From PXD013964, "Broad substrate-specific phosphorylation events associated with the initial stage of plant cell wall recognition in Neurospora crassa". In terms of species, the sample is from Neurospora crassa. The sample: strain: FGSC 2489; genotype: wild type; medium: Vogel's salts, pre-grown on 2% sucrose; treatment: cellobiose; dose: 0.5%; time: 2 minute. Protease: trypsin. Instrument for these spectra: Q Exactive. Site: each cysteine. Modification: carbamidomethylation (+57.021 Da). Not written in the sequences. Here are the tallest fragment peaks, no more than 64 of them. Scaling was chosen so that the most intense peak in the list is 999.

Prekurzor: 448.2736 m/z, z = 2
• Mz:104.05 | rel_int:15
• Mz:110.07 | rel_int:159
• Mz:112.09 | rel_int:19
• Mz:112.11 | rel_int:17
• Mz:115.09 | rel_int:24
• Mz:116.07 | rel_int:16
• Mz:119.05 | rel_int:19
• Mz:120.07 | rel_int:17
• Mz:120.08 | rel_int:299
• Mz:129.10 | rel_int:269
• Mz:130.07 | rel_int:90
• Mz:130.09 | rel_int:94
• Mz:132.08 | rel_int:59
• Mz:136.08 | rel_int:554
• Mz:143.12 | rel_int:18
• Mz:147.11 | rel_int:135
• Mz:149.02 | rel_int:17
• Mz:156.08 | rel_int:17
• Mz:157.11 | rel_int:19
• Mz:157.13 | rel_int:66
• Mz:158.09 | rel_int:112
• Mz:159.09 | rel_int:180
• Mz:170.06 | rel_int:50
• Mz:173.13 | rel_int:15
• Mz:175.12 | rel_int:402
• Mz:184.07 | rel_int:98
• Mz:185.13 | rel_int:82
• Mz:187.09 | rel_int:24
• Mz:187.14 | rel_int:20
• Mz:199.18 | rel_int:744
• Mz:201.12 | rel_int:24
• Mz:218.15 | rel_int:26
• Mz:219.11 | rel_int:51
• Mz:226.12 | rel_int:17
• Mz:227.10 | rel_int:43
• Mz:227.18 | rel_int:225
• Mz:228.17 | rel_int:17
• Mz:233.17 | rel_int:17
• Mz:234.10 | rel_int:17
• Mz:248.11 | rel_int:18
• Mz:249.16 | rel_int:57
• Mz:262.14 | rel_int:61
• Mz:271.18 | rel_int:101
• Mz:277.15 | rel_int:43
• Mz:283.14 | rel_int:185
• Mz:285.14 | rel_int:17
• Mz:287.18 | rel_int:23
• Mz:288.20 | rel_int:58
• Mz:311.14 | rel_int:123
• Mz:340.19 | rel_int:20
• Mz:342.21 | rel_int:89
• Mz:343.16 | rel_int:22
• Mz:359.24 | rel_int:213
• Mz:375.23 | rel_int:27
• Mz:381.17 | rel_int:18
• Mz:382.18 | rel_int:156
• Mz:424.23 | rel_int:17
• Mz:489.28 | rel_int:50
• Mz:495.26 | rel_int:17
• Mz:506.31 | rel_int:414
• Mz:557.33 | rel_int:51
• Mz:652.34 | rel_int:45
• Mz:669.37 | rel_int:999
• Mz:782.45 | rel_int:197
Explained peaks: y1 +R 175.12 | y2 +L 288.20 | y3 +A 359.24 | y4 +F 506.31 | y5 +Y 669.37 | y6 +L 782.45 | b2 +LL 227.18 | y1-18 157.11 | y1-17 158.09 | y2-17 271.18 | y3-17 342.21 | y4-17 489.28 | y5-17 652.34 | a2 199.18 | internal-AL-28 157.13 | internal-AL 185.13 | internal-FA 219.11 | internal-LY-28 249.16 | internal-LY 277.15 | internal-YF-28 283.14 | internal-YF 311.14 | internal-YFA 382.18 | internal-LYF 424.23 | internal-LYFA 495.26 | imm R-17 112.09 | imm F 120.08 | imm Y 136.08
Best match: LLYFALR, medium, 65%; else LLYFAIR, very low, 35%